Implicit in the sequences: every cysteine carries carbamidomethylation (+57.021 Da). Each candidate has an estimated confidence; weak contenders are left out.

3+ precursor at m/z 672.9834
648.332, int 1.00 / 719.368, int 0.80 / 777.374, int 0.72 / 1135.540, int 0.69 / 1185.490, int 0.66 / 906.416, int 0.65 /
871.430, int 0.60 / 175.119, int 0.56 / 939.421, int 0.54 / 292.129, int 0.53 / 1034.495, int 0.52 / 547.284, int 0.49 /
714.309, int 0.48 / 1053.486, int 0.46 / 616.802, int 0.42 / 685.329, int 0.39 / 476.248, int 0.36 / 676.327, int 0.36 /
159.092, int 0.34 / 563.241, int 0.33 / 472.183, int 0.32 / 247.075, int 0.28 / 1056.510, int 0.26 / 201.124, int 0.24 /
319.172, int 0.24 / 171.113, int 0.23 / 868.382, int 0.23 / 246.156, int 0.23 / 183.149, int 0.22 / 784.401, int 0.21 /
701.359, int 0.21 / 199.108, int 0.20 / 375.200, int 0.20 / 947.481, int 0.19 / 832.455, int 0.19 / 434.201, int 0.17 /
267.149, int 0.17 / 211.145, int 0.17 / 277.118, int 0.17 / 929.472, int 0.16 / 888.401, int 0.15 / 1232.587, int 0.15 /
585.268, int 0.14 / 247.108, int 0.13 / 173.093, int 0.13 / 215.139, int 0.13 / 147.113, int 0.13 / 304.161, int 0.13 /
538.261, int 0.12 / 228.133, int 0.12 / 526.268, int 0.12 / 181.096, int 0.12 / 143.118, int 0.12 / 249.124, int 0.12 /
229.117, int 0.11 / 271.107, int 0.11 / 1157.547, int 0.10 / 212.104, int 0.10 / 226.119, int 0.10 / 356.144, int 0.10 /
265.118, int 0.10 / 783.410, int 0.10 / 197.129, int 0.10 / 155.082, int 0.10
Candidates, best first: {"FPNPEEPGAMDLATATAER": 0.99}
Modifications: none | Precursor mass error: +1.2 ppm | Bonds covered: 13 of 18 | Source protein: Phosphoglucomutase/phosphomannomutase (MXAN_5717, Q1D0G8) | Position in protein: 277-295 | Measured neutral mass: 2015.928 Da
Assigned peaks: y1 175.119, internal PGA 226.119, y2 304.161, internal PEE 356.144, y3 375.200, internal PGAMD 472.183, y4 476.248, y5 547.284, b5 585.268, y6 648.332, y7-18 701.359, b6 714.309, y7 719.368, y8 832.455, b8 868.382, y9-18 929.472, b9 939.421, y9 947.481, b11 1185.490
Probable second peptide in the scan: WTGDTSGIFTMK (2+, m/z 672.32): y1 147.113, y4 526.268, y7 783.410, y10 1056.510, y11 1157.547

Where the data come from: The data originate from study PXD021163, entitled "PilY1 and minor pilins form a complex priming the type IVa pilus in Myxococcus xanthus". The sample analysed here came from Myxococcus xanthus DK 1622. Experimental condition: strain: DK1622 derivative. enzyme=trypsin. Instrument for these spectra: Q Exactive.